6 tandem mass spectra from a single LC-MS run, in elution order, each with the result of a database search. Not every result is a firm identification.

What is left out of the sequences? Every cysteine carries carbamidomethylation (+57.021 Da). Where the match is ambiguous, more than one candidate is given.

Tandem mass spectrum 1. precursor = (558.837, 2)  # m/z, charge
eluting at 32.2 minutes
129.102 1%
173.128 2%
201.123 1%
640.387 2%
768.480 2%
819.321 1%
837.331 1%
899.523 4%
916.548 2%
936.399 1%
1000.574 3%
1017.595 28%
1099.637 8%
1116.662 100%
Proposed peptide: SIMKNLRRV [60%]
Peak assignments: 173.128 is a2, 201.123 is b2, 640.387 is y5-NH3, 768.480 is y6-NH3, 899.523 is y7-NH3, 916.548 is y7, 1116.662 is precursor

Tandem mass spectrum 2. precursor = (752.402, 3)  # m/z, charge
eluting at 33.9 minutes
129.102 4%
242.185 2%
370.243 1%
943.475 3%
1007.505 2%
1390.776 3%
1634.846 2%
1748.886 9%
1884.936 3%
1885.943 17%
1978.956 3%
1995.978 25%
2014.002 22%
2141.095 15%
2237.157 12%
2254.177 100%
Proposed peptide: IKQHNEDILEYKRRNGLE [90%]
Molecular formula: C97H159N31O31; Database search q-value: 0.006; Protein match: NADH dehydrogenase [ubiquinone] 1 subunit C1, mitochondrial (NDUFC1, O43677)
Peak assignments: 242.185 is b2, 370.243 is b3, 943.475 is y15^2, 1007.505 is y16^2, 1390.776 is y11, 1634.846 is y13, 1748.886 is y14, 1885.943 is y15, 1995.978 is y16-H2O, 2014.002 is y16

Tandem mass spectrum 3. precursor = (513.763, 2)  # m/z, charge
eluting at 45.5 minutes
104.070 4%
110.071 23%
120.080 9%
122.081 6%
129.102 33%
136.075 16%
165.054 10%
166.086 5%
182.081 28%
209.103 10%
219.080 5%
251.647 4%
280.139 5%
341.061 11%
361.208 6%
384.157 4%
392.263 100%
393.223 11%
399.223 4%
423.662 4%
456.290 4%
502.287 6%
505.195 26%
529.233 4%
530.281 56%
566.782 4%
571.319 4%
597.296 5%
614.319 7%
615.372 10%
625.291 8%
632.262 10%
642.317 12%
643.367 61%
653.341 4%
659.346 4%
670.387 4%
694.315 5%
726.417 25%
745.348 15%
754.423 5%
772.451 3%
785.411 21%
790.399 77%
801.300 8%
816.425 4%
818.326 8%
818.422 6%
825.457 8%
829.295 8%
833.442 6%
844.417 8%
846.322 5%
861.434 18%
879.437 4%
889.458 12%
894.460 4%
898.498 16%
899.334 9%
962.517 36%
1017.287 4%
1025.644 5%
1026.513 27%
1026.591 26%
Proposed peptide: HAALHLM(ox)AF [99%]
Molecular formula: C47H71N13O11S; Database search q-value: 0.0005; Protein match: Lysosomal membrane ascorbate-dependent ferrireductase CYB561A3 (CYB561A3, Q8NBI2)
Peak assignments: 110.071 is imm H, 120.080 is imm F, 166.086 is y1, 209.103 is b2, 280.139 is b3, 384.157 is y3, 393.223 is b4, 502.287 is a5, 530.281 is b5, 615.372 is a6, 643.367 is b6, 754.423 is y7-CH4SO, 790.399 is b7, 818.422 is y7, 825.457 is y8-CH4SO, 833.442 is a8, 861.434 is b8, 889.458 is y8, 1026.513 is precursor

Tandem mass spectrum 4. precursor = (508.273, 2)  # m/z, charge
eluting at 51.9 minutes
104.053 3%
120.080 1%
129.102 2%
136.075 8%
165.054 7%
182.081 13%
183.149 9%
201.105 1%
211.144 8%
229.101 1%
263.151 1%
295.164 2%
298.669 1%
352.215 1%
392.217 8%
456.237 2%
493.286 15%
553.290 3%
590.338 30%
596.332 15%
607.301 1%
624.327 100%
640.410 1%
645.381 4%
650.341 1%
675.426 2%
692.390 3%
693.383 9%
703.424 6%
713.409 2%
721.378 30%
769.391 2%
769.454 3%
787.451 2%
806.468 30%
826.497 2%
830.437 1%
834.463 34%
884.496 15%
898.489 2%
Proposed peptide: MPRAPAPLY [99%]
Molecular formula: C47H74N12O11S; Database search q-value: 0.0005; Protein match: Integrin beta-5 (ITGB5, P18084)
Peak assignments: 104.053 is imm M, 136.075 is imm Y, 182.081 is y1, 183.149 is int. PL-CO, 201.105 is a2, 211.144 is int. PL, 229.101 is b2, 295.164 is y2, 392.217 is y3, 456.237 is b4, 493.286 is int. PRAPA, 553.290 is b5, 590.338 is int. PRAPAP, 596.332 is a6, 607.301 is b6-NH3, 624.327 is b6, 693.383 is a7, 721.378 is b7, 787.451 is y7, 806.468 is a8, 834.463 is b8, 884.496 is y8

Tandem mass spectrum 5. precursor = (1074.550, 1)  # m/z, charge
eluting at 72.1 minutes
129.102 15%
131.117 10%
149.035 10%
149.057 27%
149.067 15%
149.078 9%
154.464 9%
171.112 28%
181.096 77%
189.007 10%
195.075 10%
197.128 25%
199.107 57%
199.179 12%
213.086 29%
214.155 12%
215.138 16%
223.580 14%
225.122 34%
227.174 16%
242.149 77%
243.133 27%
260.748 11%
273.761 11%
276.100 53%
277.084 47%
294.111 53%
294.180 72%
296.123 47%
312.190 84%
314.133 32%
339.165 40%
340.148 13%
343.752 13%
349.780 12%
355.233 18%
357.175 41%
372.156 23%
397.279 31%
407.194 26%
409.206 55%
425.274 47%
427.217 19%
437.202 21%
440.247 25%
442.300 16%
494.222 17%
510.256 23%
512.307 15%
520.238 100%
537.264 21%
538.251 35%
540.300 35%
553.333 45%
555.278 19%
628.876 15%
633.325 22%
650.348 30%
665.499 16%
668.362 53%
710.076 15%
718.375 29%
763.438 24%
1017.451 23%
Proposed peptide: QLDPTLLQM(ox) [99%]
Molecular formula: C46H79N11O16S; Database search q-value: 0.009; Protein match: Transcriptional repressor CTCF (CTCF, P49711)
Peak assignments: 214.155 is a2, 242.149 is b2, 276.100 is y2-H2O, 294.111 is y2, 294.180 is int. PTL-H2O, 296.123 is int. DPT-H2O, 312.190 is int. PTL, 314.133 is int. DPT, 355.233 is int. LLQ, 357.175 is b3, 407.194 is y3, 425.274 is int. PTLL, 427.217 is int. LDPT, 437.202 is b4-NH3, 537.264 is b5-H2O, 538.251 is b5-NH3, 553.333 is int. PTLLQ, 555.278 is b5, 650.348 is b6-H2O, 668.362 is b6, 718.375 is y6, 763.438 is b7-H2O

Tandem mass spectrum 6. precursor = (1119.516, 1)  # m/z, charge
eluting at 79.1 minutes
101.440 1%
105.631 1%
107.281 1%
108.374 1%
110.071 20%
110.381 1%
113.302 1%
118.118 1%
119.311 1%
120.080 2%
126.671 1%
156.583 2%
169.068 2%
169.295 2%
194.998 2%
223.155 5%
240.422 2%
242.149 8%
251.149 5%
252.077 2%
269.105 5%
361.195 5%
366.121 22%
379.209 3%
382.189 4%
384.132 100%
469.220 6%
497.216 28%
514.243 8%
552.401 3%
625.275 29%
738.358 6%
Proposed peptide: DMHIQITDF [98%]
Molecular formula: C49H74N12O16S; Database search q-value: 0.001; Protein match: 3-phosphoinositide-dependent protein kinase 1 (PDPK1, O15530)
Peak assignments: 110.071 is imm H, 120.080 is imm F, 223.155 is int. HI-CO, 242.149 is int. IQ, 251.149 is int. HI, 269.105 is int. MH, 379.209 is int. HIQ, 382.189 is int. MHI, 384.132 is b3, 469.220 is a4, 497.216 is b4, 625.275 is b5, 738.358 is b6

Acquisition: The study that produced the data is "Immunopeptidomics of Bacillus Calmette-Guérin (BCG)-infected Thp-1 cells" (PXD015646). The study looks for mycobacterial peptides presented by HLA molecules on THP-1 macrophages infected with BCG, to find new tuberculosis vaccine antigens. HLA class I (W6/32) peptides were eluted from infected cells under several conditions (live or heat-killed BCG, with or without IFN-gamma plus anti-IL10, harvested at 1 or 7 days). Each sample was split into two HPLC fraction pools. Sample details: organism: Homo sapiens infected with Mycobacterium bovis BCG; strain: THP-1; material: macrophage-like cells (PMA-differentiated); treatment: infection with BCG-GFP; extract: HLA class I-bound peptides (W6/32 immunoprecipitation); fraction: pooled odd HPLC fractions. The peptides were not produced by a protease digestion step. The mass spectrometer used for acquisition was Orbitrap Fusion Lumos.